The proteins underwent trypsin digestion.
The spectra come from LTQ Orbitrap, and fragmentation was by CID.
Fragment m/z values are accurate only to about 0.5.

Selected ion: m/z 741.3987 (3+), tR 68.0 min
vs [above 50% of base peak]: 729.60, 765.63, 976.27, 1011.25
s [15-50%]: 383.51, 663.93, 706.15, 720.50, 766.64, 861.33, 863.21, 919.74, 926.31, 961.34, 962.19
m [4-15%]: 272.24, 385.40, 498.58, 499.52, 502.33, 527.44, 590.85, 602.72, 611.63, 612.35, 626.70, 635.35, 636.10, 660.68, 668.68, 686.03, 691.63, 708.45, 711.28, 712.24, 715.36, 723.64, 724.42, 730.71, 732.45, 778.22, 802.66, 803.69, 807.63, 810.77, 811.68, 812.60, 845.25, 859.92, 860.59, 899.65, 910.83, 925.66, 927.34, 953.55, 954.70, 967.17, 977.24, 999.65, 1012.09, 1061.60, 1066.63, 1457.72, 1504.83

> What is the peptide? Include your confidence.
LARADVDAPSGSEGMPGIIIPR - fairly high, 90%

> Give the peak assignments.
y2 at 272.24, y7^2 at 383.51, y3 at 385.40, y4 at 498.58, y5 at 611.63, b13^2 at 635.35, b14^2 at 663.93, y6 at 668.68, y14^2 at 706.15, b15-H2O^2 at 720.50, b7-NH3 at 724.42, b15^2 at 729.60, y15-H2O^2 at 732.45, y7 at 765.63, y7 iso1 at 766.64, b16^2 at 778.22, b18^2 at 863.21, b19-H2O^2 at 910.83, b19^2 at 919.74, y9 at 953.55, y9 iso1 at 954.70, b20-H2O^2 at 967.17, b20^2 at 976.27, b15 at 1457.72

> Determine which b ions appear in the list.
b13, b14, b15, b16, b18, b19 and b20.

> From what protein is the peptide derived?
Beta sliding clamp (GFL91_06950, A0A8I2KE93, Rhizobium leguminosarum), residues 182 to 203; number of other genes with the same peptide: 1.

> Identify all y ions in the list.
y2, y3, y4, y5, y6, y7, y9 and y14.

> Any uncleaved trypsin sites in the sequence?
1 missed: after R3.